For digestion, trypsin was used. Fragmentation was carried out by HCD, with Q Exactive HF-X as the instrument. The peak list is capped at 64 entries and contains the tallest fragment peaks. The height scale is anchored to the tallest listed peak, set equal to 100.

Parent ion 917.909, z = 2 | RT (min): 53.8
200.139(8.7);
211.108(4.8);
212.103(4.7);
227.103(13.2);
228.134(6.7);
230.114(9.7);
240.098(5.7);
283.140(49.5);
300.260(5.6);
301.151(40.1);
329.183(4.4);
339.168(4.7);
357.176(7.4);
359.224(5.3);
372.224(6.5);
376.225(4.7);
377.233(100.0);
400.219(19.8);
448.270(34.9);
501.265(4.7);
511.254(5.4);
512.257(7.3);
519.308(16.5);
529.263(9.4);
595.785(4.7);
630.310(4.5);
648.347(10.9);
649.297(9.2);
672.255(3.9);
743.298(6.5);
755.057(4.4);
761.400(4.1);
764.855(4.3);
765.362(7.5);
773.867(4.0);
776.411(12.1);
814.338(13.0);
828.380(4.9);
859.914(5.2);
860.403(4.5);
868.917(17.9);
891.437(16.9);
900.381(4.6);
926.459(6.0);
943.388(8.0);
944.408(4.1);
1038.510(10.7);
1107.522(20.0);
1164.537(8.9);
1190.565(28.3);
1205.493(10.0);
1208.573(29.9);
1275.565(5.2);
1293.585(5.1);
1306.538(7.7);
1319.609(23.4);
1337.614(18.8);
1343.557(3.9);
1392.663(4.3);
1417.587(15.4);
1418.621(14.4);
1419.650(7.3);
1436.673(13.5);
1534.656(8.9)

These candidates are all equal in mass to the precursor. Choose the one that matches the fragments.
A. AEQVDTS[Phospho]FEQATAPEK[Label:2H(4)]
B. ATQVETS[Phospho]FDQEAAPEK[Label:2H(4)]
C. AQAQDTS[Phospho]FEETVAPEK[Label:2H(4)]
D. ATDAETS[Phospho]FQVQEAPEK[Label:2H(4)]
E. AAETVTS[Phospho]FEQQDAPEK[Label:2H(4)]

B
Matches (b and y ions) = 2 for A, 14 for B, 2 for C, 2 for D and 2 for E.

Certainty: 99%
Ions assigned: 200.139: int QV-CO, 212.103: int TQ-H2O, 227.103: int PE, 228.134: int QV, 230.114: int TQ, 283.140: b3-H2O+, 301.151: b3+, 329.183: int TQV, 339.168: int QVE-H2O, 357.176: int QVE, 359.224: y3-H2O+, 372.224: a4+, 377.233: y3+, 400.219: b4+, 448.270: y4+, 501.265: a5+, 511.254: b5-H2O+, 519.308: y5+, 529.263: b5+, 630.310: b6+, 648.347: y6+, 776.411: y7+, 868.917: p-H3PO4++, 891.437: y8+, 1038.510: y9+, 1107.522: y10-H3PO4+, 1205.493: y10+, 1208.573: y11-H3PO4+, 1306.538: y11+, 1337.614: y12-H3PO4+, 1417.587: y12-H2O+, 1436.673: y13-H3PO4+, 1534.656: y13+